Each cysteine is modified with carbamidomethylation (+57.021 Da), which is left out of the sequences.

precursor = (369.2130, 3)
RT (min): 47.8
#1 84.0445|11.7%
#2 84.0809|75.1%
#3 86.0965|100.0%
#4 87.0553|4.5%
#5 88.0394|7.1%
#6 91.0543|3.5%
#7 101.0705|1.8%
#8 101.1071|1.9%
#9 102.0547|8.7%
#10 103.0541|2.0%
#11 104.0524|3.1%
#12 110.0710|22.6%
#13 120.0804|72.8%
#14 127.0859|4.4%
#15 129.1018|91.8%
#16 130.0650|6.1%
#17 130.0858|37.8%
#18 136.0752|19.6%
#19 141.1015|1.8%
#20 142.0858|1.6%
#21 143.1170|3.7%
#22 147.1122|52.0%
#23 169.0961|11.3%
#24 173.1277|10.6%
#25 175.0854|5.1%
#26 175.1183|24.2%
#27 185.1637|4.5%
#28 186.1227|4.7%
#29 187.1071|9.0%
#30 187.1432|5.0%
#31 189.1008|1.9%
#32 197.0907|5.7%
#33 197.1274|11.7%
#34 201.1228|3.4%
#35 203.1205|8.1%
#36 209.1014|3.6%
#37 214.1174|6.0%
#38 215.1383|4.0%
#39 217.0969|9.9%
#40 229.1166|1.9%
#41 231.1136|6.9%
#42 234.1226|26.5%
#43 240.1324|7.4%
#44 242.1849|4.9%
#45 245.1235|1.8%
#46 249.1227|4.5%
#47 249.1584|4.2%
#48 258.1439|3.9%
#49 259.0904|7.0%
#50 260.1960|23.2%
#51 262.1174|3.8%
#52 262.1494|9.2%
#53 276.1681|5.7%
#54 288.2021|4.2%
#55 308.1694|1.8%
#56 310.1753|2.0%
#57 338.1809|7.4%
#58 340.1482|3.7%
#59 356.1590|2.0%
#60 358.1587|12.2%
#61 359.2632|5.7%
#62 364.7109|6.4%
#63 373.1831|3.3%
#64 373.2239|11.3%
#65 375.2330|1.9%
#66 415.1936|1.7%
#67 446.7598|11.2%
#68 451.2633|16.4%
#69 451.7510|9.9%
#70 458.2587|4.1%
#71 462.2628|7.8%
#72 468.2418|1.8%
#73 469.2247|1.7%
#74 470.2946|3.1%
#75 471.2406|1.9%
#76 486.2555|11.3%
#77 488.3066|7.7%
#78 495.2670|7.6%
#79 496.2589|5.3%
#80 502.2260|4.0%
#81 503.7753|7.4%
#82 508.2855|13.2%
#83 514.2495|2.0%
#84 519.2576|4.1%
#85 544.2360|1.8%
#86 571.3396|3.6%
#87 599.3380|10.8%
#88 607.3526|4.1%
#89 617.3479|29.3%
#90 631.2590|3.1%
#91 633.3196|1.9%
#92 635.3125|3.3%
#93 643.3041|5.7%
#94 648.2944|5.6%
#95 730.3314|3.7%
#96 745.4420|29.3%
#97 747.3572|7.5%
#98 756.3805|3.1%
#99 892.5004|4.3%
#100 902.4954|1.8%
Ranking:
1. VNFKEEVIK | firm
Mods: none | Calculated mass: 1104.6179 Da | Error: -0.7 ppm | Matched intensity: 68% | Cleavages seen: 8 of 8 | Source protein: DUOX (MEDL_49121, A0A8S3TS27) | Position in protein: 269-277 | Taxon: Mytilus edulis | Precursor neutral mass: 1104.617 Da | Order not shown by the fragments: none
Marked peaks: immonium E-H2O (84.0445) | immonium K-NH3 (84.0809) | immonium L/I (86.0965) | immonium N (87.0553) | immonium K (101.1071) | immonium E (102.0547) | immonium F (120.0804) | y1-H2O+ (129.1018) | y1-NH3+ (130.0858) | y1+ (147.1122) | a2+ (186.1227) | b2-NH3+ (197.0907) | internal-EV-CO (201.1228) | b2+ (214.1174) | internal-EV (229.1166) | internal-NF-CO (234.1226) | internal-KE-H2O (240.1324) | y2-H2O+ (242.1849) | internal-KE (258.1439) | internal-EE (259.0904) | y2+ (260.1960) | internal-NF (262.1174) | internal-FK (276.1681) | internal-EEV-H2O (340.1482) | internal-EEV (358.1587) | y3+ (359.2632) | y6-NH3++ (364.7109) | y6++ (373.2239) | y7++ (446.7598) | y4-H2O+ (470.2946) | internal-EEVI (471.2406) | internal-KEEV (486.2555) | y4+ (488.3066) | y8-NH3++ (495.2670) | y8++ (503.7753) | y5-H2O+ (599.3380) | y5+ (617.3479) | b6-NH3+ (730.3314) | y6+ (745.4420) | b6+ (747.3572) | y7+ (892.5004)

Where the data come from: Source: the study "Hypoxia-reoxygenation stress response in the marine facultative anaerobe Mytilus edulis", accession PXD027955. This sample is of Mytilus edulis origin. The study tests how isolated mitochondria of the blue mussel respond to acute hypoxia-reoxygenation stress (10 min anoxia then 15 min reoxygenation) compared with normoxic controls. Enriched mitochondrial phosphoproteins were analysed by label-free LC-MS/MS in five biological replicates per condition. Sample details: material: digestive gland mitochondria; extract: phosphoprotein enrichment; treatment: normoxic control. Peptides were generated by digestion with trypsin. What were the spectra measured on? Q Exactive.